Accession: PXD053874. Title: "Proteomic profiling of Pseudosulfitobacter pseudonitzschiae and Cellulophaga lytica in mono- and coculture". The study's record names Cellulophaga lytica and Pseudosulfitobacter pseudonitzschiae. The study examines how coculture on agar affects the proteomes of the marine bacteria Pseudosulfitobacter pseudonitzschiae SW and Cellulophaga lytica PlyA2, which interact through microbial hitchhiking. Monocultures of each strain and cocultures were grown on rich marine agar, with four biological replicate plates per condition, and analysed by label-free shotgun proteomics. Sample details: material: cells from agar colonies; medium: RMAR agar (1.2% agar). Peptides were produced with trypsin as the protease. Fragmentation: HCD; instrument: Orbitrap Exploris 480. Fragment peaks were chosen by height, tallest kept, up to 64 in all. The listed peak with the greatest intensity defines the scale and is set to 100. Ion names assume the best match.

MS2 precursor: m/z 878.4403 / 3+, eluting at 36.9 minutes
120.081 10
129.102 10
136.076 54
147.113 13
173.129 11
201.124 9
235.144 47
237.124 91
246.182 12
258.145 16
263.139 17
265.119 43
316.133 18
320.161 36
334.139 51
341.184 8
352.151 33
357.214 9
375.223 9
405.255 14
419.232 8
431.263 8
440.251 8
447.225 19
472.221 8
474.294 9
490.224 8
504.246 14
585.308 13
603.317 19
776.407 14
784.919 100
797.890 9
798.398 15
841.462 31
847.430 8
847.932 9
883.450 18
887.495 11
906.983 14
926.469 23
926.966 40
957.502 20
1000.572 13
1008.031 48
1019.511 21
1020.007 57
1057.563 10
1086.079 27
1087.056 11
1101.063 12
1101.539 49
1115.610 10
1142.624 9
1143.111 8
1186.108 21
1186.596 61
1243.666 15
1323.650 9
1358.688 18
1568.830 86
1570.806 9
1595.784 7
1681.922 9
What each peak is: 147.113 (y1), 431.263 (y4), 797.890 (y14^2), 847.430 (y15^2), 926.469 (y17^2), 1019.511 (y18^2), 263.139 (b2), 320.161 (b3), 129.102 (y1-18), 357.214 (y3-17), 235.144 (a2), 136.076 (Y immonium), 798.398 (y14^2 13C), 847.932 (y15^2 13C), 926.966 (y17^2 13C)
Possible sequences:
- YVGLYWSAVYANETDRSNIGNIK (0.90)
Monoisotopic mass: 2632.2922 Da; Precursor error: +2.6 ppm; Intensity explained: 22%; Bonds covered: 8 of 22; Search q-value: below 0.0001; Source protein: Conserved repeat domain protein (Celly_1319, F0RHA5); Position in protein: 131-153; Species: Cellulophaga lytica; Observed mass: 2632.299 Da